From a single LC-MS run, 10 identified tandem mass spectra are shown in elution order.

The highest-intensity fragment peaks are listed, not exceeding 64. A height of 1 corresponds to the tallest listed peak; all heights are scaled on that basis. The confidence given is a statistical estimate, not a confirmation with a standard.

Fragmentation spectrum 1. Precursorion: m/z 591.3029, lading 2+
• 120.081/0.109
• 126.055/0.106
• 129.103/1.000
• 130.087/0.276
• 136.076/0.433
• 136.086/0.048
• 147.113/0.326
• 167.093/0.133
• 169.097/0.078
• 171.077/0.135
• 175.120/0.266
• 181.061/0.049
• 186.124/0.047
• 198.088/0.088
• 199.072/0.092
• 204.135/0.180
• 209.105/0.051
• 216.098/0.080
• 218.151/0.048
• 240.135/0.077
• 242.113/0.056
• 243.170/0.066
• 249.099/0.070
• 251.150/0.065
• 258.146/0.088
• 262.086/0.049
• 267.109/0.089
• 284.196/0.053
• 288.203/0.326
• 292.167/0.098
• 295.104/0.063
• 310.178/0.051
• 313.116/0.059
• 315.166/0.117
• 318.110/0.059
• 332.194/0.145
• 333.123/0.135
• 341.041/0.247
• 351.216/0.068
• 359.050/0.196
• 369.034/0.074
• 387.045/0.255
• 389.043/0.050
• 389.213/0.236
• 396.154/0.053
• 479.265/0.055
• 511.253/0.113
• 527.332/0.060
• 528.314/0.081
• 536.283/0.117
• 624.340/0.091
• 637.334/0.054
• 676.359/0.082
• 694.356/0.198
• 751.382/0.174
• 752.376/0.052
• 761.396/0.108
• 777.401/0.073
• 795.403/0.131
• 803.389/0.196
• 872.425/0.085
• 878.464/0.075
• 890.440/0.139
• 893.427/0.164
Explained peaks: 147.11 is y1; 310.18 is y2; 511.25 is y4; 624.34 is y5; 761.40 is y6; 890.44 is y7; 292.17 is b2; 872.43 is b7; 129.10 is y1-18; 130.09 is y1-17; 315.17 is LNS internal; 136.08 is Imm-Y
Rank 1: YKEHLNSYK
How sure: very strong, 99%
Other candidates: nothing close
Mods: none
Share of listed intensity explained: 34%
Order not fixed by the main ion series: Y1-K2, N6-S7

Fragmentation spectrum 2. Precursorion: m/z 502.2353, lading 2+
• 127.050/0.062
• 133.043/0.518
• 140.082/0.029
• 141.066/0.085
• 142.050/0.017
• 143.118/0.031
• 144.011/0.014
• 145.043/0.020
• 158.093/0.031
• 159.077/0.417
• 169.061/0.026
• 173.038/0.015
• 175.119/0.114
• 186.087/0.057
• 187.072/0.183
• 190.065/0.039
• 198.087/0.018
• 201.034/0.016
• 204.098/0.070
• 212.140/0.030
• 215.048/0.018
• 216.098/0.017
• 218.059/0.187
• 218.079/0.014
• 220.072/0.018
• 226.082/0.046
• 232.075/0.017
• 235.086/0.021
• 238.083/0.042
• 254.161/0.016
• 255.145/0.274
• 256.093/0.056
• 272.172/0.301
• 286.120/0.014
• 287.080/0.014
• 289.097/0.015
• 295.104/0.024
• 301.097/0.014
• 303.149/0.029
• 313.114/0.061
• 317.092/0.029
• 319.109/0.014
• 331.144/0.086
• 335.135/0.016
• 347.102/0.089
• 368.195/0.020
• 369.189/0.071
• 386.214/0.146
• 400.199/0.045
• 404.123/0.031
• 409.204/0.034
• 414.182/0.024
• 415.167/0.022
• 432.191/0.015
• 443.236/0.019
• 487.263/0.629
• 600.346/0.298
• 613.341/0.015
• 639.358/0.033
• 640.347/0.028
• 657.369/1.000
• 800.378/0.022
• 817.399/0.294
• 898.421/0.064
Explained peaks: 175.12 is y1; 272.17 is y2; 386.21 is y3; 487.26 is y4; 600.35 is y5; 657.37 is y6; 817.40 is y7; 409.20 is y7^2; 187.07 is b2; 347.10 is b3; 404.12 is b4; 158.09 is y1-17; 254.16 is y2-18; 255.15 is y2-17; 369.19 is y3-17; 639.36 is y6-18; 640.35 is y6-17; 800.38 is y7-17; 400.20 is y7-18^2; 169.06 is b2-18; 159.08 is a2; 319.11 is a3; 190.07 is C[+57.0215]G-28 internal; 198.09 is TN-18 internal; 216.10 is TN internal; 218.06 is C[+57.0215]G internal; 232.08 is AC[+57.0215] internal; 289.10 is AC[+57.0215]G internal; 331.14 is C[+57.0215]GL internal; 432.19 is C[+57.0215]GLT internal; 133.04 is Imm-C(cam)
Rank 1: DAC[+57.0215]GLTNPR
How sure: very strong, 99%
Other candidates: nothing close
Mods: carbamidomethylation on C3
Share of listed intensity explained: 83%
Order not fixed by the main ion series: D1-A2

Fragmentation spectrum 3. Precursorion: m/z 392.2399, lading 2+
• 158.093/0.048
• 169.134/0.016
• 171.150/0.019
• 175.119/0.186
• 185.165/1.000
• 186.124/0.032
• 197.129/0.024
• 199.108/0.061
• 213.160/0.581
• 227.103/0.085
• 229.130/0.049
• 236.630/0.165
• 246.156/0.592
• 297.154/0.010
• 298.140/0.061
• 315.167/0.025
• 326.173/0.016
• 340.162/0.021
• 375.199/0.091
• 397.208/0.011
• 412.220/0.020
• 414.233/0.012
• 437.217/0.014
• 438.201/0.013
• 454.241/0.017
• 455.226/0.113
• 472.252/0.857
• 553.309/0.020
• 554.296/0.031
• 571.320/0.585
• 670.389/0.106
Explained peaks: 175.12 is y1; 246.16 is y2; 375.20 is y3; 472.25 is y4; 236.63 is y4^2; 571.32 is y5; 670.39 is y6; 213.16 is b2; 158.09 is y1-17; 229.13 is y2-17; 454.24 is y4-18; 455.23 is y4-17; 553.31 is y5-18; 554.30 is y5-17; 185.17 is a2; 169.13 is VP-28 internal; 197.13 is VP internal; 199.11 is PE-28 internal; 227.10 is PE internal; 298.14 is PEA internal; 326.17 is VPE internal; 397.21 is VPEA internal
Rank 1: LVVPEAR
How sure: very strong, 99%
Other candidates: nothing close
Mods: none
Share of listed intensity explained: 97%
Order not fixed by the main ion series: none

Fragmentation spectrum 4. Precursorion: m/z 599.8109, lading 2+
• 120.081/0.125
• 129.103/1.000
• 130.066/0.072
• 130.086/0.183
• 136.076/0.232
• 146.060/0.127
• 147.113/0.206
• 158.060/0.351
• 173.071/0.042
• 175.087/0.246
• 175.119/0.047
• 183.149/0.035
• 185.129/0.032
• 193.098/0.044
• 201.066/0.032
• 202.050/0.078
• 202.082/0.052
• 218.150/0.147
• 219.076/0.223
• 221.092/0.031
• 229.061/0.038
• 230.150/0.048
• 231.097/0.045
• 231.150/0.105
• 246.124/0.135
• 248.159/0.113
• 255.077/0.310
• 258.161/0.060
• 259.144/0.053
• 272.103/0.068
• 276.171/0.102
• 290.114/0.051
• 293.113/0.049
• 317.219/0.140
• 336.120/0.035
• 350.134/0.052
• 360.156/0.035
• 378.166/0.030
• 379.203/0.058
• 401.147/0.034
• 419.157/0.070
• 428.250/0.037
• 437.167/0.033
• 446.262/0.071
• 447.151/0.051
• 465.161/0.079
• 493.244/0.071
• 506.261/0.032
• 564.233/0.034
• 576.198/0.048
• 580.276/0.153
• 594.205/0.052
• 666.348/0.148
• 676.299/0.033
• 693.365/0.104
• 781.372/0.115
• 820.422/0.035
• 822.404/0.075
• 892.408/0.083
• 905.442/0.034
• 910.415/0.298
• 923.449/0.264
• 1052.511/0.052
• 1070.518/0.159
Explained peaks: 147.11 is y1; 248.16 is y2; 379.20 is y3; 493.24 is y4; 580.28 is y5; 693.37 is y6; 822.40 is y7; 923.45 is y8; 1070.52 is y9; 276.17 is b2; 506.26 is b4; 820.42 is b7; 1052.51 is b9; 129.10 is y1-18; 130.09 is y1-17; 230.15 is y2-18; 905.44 is y8-18; 258.16 is b2-18; 259.14 is b2-17; 360.16 is FTE-18 internal; 378.17 is FTE internal; 120.08 is Imm-F
Rank 1: KFTEISNMTK
How sure: very strong, 99%
Other candidates: nothing close
Mods: none
Share of listed intensity explained: 43%
Order not fixed by the main ion series: none

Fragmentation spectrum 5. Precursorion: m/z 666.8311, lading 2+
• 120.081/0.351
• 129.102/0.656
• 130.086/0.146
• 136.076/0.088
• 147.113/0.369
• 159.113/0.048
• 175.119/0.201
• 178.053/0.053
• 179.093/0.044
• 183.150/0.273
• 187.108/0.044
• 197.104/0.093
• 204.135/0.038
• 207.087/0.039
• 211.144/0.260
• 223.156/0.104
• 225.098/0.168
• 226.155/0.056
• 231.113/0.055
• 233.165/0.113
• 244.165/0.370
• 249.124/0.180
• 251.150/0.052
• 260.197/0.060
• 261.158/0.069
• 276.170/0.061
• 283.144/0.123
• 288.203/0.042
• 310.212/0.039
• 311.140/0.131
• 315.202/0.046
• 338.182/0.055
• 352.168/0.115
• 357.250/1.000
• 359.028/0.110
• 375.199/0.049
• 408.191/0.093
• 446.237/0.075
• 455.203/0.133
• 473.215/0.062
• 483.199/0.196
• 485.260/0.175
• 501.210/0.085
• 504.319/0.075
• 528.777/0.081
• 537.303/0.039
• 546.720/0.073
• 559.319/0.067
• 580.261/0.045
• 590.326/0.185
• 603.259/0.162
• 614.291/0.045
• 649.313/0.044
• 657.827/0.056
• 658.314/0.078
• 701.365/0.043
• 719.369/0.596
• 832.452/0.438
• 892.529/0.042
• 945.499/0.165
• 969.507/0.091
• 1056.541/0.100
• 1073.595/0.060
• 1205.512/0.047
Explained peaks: 175.12 is y1; 288.20 is y2; 590.33 is y5; 719.37 is y6; 832.45 is y7; 969.51 is y8; 485.26 is y8^2; 1056.54 is y9; 528.78 is y9^2; 501.21 is b4; 614.29 is b5; 701.37 is y6-18; 483.20 is b4-18; 249.12 is a2; 473.22 is a4; 657.83 is precursor-18^2; 658.31 is precursor-17^2; 338.18 is SHI internal; 120.08 is Imm-F
Rank 1: EFSHIESNTIR
How sure: very strong, 99%
Other candidates: nothing close
Mods: none
Share of listed intensity explained: 34%
Order not fixed by the main ion series: E1-F2, S7-T9

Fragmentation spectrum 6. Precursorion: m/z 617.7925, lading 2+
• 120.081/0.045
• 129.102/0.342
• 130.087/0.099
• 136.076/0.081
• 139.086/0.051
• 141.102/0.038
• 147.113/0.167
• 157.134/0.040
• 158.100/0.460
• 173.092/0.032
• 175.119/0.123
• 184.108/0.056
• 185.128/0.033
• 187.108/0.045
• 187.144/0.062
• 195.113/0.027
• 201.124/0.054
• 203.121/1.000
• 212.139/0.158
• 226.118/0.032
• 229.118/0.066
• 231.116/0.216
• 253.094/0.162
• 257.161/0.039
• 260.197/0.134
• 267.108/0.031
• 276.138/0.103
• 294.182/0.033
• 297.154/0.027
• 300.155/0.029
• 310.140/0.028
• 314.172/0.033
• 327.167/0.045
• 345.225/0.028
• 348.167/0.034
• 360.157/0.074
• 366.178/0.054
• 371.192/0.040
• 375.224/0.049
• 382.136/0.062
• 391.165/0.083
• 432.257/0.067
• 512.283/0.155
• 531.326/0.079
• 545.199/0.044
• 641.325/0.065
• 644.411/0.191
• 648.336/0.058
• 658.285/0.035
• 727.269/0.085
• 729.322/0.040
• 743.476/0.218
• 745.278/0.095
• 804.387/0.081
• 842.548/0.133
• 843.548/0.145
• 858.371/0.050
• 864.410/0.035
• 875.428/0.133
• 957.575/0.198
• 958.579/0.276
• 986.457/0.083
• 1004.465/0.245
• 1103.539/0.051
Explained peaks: 147.11 is y1; 260.20 is y2; 375.22 is y3; 512.28 is y4; 641.33 is y5; 804.39 is y6; 875.43 is y7; 1004.47 is y8; 1103.54 is y9; 231.12 is b2; 360.16 is b3; 129.10 is y1-18; 130.09 is y1-17; 986.46 is y8-18; 203.12 is a2; 300.16 is VEA internal; 366.18 is HDL internal; 382.14 is EHD internal; 545.20 is YEHD internal; 136.08 is Imm-Y
Rank 1: MVEAYEHDLK
How sure: very strong, 99%
Other candidates: nothing close
Mods: none
Share of listed intensity explained: 46%
Order not fixed by the main ion series: none

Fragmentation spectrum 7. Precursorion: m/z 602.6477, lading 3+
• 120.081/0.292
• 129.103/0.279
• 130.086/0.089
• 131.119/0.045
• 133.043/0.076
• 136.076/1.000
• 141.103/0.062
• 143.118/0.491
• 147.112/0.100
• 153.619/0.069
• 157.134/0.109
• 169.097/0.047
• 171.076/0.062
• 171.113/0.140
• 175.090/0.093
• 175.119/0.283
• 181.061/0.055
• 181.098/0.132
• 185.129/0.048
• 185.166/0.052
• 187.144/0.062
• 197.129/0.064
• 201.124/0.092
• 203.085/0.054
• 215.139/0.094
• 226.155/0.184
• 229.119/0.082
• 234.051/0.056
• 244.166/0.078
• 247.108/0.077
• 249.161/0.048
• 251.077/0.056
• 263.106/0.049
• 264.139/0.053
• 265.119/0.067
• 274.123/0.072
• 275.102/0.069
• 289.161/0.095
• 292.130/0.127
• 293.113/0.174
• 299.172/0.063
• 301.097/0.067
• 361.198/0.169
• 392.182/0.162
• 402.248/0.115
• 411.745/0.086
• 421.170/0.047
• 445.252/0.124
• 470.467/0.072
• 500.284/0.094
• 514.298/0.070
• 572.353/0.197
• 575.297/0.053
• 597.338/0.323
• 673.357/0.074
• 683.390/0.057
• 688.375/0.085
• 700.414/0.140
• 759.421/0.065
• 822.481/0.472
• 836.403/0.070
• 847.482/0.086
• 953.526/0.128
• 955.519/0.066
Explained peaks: 175.12 is y1; 500.28 is y4; 597.34 is y5; 299.17 is y5^2; 822.48 is y7; 411.75 is y7^2; 953.53 is y8; 171.11 is b2; 143.12 is a2; 392.18 is YEV internal; 421.17 is QYE internal; 136.08 is Imm-Y
Rank 1: AVYQYEVMPKPPVER
How sure: strong, 90%
Other candidates: nothing close
Mods: none
Share of listed intensity explained: 41%
Order not fixed by the main ion series: A1-V2, Y3-V7, P9-K10, P12-E14

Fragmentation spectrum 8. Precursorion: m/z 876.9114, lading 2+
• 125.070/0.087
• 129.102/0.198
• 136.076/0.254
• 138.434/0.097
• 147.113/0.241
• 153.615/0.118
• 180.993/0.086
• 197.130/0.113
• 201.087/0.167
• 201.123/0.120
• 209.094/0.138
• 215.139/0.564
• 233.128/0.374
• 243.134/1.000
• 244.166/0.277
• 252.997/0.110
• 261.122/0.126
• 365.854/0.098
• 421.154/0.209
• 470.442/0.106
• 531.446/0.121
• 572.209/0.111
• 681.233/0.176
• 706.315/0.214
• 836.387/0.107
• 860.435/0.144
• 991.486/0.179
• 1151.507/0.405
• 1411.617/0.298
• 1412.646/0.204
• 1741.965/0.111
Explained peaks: 147.11 is y1; 860.44 is y7; 991.49 is y8; 1151.51 is y9; 1411.62 is y11; 706.32 is y11^2; 243.13 is b2; 129.10 is y1-18; 215.14 is a2; 197.13 is VP internal; 233.13 is PY-28 internal; 261.12 is PY internal; 421.15 is PYC[+57.0215] internal; 681.23 is PYC[+57.0215]ME internal; 136.08 is Imm-Y
Rank 1: IEVPYC[+57.0215]MELNEEVK
How sure: strong, 90%
Other candidates: nothing close
Mods: carbamidomethylation on C6
Share of listed intensity explained: 69%
Order not fixed by the main ion series: I1-E2, P4-Y5, E8-V13

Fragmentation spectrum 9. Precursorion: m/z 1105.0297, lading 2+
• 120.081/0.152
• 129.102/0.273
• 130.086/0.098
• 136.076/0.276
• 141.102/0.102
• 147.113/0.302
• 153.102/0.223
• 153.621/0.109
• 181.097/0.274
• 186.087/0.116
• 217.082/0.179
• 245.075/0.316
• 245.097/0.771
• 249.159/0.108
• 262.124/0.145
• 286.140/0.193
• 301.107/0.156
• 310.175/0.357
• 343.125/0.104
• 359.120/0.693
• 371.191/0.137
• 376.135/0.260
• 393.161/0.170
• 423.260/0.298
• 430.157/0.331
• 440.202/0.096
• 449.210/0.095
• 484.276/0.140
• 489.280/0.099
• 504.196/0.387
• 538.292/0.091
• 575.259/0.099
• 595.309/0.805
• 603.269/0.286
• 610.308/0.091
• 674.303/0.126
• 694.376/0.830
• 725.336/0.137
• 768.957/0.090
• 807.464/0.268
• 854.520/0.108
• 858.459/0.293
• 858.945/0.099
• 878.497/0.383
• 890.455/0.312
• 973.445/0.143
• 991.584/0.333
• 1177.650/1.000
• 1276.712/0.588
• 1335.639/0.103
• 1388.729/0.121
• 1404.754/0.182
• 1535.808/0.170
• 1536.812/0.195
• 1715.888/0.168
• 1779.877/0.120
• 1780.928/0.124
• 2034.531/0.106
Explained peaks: 147.11 is y1; 310.18 is y2; 423.26 is y3; 538.29 is y4; 595.31 is y5; 694.38 is y6; 807.46 is y7; 878.50 is y8; 991.58 is y9; 1177.65 is y11; 1276.71 is y12; 1535.81 is y14; 890.46 is y16^2; 245.08 is b2; 359.12 is b3; 430.16 is b4; 129.10 is y1-18; 130.09 is y1-17; 858.46 is y16-64^2; 217.08 is a2; 186.09 is NA internal; 245.10 is PM[+15.9949] internal; 286.14 is VAD internal; 371.19 is ADLA internal; 376.14 is PM[+15.9949]M internal; 504.20 is PM[+15.9949]MQ internal; 674.30 is PM[+15.9949]MQVA internal; 136.08 is Imm-Y; 1536.81 is y14 13C
Rank 1: DENAPM[+15.9949]MQVADLAIVGDLYK
How sure: strong, 95%
Other candidates: DENAPMM[+15.9949]QVADLAIVGDLYK (very weak, 5%)
These differ only in where the modification sits.
Mods: oxidation on M6
Share of listed intensity explained: 72%
Order not fixed by the main ion series: D1-E2, P5-M6, M7-Q8, A10-D11

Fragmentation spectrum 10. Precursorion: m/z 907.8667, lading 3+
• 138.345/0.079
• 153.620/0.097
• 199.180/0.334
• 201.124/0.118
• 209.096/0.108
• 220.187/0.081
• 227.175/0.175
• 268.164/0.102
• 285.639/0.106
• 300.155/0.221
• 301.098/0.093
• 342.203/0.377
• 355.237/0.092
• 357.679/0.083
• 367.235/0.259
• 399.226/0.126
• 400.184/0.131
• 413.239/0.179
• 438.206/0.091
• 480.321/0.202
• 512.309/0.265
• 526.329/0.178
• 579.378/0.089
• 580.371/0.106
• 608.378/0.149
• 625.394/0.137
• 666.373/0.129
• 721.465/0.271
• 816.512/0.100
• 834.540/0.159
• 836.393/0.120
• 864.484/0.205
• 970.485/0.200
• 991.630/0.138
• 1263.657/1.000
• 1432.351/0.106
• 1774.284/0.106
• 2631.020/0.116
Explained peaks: 666.37 is y6; 864.48 is y8; 1263.66 is y12; 227.18 is b2; 342.20 is b3; 526.33 is b5; 625.39 is b6; 991.63 is b10; 199.18 is a2; 268.16 is AVP internal; 300.16 is DIA internal; 355.24 is IAGL internal; 367.24 is VPLG internal; 399.23 is DIAV internal; 400.18 is PSTN internal; 413.24 is IDIA internal; 480.32 is PLGVI internal
Rank 1: LIDIAVPLGVIAGLIPSTNPTSTAIFK
How sure: strong, 90%
Other candidates: nothing close
Mods: none
Share of listed intensity explained: 60%
Order not fixed by the main ion series: I4-A5, P7-V10, I11-I15, P16-N19, P20-T21, S22-K27

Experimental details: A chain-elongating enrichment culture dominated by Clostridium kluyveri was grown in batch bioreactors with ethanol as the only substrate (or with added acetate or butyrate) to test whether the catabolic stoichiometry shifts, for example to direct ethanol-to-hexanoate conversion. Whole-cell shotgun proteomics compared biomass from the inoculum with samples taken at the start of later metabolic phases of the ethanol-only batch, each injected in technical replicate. Sample details: organism: Clostridium kluyveri-dominated enrichment culture; material: cell pellet; medium: mineral medium. The protease used was trypsin. Spectra were recorded on Q Exactive using HCD fragmentation.